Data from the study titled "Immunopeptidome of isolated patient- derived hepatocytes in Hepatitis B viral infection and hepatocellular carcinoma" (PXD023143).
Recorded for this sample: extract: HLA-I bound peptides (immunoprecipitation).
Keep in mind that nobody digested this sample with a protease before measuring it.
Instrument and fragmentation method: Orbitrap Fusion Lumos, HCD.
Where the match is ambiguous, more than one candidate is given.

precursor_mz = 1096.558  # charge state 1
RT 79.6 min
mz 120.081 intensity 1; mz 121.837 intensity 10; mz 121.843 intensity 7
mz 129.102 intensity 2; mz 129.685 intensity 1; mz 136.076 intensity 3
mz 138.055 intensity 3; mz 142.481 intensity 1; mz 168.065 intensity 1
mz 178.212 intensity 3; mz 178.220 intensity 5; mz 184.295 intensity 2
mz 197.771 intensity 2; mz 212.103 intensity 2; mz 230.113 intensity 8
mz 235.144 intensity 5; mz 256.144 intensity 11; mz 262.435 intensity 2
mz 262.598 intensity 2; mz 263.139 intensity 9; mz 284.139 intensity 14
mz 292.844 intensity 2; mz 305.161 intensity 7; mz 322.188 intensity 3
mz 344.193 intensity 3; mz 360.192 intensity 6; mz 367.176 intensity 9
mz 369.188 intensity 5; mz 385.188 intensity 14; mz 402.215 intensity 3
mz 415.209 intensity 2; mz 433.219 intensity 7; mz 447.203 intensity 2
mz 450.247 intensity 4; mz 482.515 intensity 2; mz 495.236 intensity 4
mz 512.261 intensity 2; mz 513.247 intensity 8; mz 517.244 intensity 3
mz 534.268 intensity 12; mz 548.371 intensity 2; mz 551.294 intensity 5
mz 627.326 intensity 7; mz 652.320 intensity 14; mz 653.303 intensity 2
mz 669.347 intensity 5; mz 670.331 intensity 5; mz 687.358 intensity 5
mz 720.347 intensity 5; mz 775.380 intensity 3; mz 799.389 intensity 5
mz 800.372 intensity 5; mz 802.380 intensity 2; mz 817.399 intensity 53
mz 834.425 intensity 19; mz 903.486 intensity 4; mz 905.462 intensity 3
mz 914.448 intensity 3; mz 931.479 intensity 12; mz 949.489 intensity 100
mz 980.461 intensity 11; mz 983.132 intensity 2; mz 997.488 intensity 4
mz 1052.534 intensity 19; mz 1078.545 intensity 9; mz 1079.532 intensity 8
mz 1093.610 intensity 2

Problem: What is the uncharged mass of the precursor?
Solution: 1095.551 Da, which is the difference m/z − 1.00728 multiplied by 1.

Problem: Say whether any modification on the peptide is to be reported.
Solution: None to report.

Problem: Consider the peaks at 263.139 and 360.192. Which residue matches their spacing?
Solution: It works out to 97.053, which fits proline (P) (residue mass 97.053).

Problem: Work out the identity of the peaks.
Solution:
120.081	immonium F
136.076	immonium Y
235.144	a2
263.139	b2
322.188	y2
360.192	b3
367.176	int. PWT-H2O
385.188	int. PWT
447.203	int. YPW
450.247	y3
513.247	int. PWTQ
534.268	y4-NH3
551.294	y4
669.347	int. PWTQR
720.347	y5-NH3
775.380	b6
817.399	y6-NH3
834.425	y6
903.486	a7
914.448	b7-NH3
931.479	b7
980.461	y7-NH3
997.488	y7
1078.545	parent-H2O
1079.532	parent-NH3

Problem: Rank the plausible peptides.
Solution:
1. VYPWTQRF | high, 99%

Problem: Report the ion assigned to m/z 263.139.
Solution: mz=263.139; ion=b2; description=the first 2 residues (VY), charge 1+

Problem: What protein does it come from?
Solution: Hemoglobin subunit delta (HBD, P02042), residues 35 to 42; it is shared, with other genes numbering 6.

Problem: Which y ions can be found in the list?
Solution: y2, y3, y4, y6 and y7.

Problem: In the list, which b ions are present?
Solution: b2, b3, b6 and b7.